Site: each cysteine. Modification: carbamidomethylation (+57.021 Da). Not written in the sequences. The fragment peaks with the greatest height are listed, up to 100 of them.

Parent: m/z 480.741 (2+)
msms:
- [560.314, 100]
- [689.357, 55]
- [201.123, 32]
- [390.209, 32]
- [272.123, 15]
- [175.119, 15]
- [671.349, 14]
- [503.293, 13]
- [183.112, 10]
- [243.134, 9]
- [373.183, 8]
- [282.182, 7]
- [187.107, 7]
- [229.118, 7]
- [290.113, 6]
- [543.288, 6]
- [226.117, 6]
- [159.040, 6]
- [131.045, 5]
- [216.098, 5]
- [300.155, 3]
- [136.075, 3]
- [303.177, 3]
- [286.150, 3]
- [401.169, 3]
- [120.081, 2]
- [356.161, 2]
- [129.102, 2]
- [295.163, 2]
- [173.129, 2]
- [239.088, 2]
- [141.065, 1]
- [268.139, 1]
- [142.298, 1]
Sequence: [Carbamyl]-DLEGLSQR
Probability: 90%
Modifications: carbamylation on the N-terminus
Share of listed intensity explained: 87%
Organism: Homo sapiens
Neutral mass: 959.467 Da
Ion assignments: 131.045 a1+; 159.040 b1+; 173.129 internal LS-CO; 175.119 y1+; 183.112 internal LS-H2O; 201.123 internal LS; 216.098 internal SQ; 243.134 internal LE; 272.123 b2+; 286.150 y2-NH3+; 300.155 internal LEG; 303.177 y2+; 373.183 y3-NH3+; 390.209 y3+; 401.169 b3+; 503.293 y4+; 543.288 y5-NH3+; 560.314 y5+; 671.349 y6-H2O+; 689.357 y6+

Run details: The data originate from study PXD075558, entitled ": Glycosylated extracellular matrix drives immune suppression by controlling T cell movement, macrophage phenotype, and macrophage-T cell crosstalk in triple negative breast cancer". The sample was prepared from Homo sapiens. The peptides result from digestion with trypsin. Data were collected on Q Exactive.